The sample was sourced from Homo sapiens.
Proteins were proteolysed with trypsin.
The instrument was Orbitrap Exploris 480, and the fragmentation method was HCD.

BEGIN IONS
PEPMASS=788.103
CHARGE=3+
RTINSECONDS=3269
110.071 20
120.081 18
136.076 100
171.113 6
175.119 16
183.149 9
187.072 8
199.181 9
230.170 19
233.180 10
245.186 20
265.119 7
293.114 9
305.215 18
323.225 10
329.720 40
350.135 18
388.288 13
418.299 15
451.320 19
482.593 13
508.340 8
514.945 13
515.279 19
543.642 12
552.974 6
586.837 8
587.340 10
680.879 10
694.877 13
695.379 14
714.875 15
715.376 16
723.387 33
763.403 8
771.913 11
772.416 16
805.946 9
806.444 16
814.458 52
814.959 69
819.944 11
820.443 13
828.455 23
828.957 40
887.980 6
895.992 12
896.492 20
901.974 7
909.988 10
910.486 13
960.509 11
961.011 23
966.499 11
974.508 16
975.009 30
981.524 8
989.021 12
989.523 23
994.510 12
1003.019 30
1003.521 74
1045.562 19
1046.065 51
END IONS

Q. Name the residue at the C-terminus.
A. It is leucine or isoleucine (L/I).

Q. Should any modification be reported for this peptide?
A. Yes. On the peptide: a TMTpro tag on the N-terminus.

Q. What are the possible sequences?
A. (+304.21)-LRRESPESEGPIYEGLIL
Conf.: 99%
Not ruled out: none in contention

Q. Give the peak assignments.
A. {"y(2)+": 245.186, "b(1)+": 418.299, "b(7)++": 586.837, "b(9)++": 694.877, "b(10)++": 723.387, "b(11)++": 771.913, "b(12)++": 828.455, "b(13)++": 909.988, "b(14)++": 974.508, "b(15)++": 1003.019, "b(10)-NH3++": 714.875, "b(11)-NH3++": 763.403, "b(12)-NH3++": 819.944, "b(15)-NH3++": 994.510, "internal YEG": 350.135, "Imm-Y": 136.076, "intact tag": 305.215, "b(7)++ M+1": 587.340, "b(9)++ M+1": 695.379, "b(10)-NH3++ M+1": 715.376, "b(11)++ M+1": 772.416, "b(12)-NH3++ M+1": 820.443, "b(12)++ M+1": 828.957, "b(13)++ M+1": 910.486, "b(14)++ M+1": 975.009}

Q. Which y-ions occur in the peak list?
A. y2.

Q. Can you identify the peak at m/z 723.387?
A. What appears at m/z 723.387 is b(10)++, namely the first 10 residues (LRRESPESEG), charge 2+.

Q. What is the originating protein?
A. Vacuolar protein sorting-associated protein 35 (VPS35, Q96QK1), residues 779 to 796.

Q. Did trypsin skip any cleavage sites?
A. Yes, 2: after R2 and R3.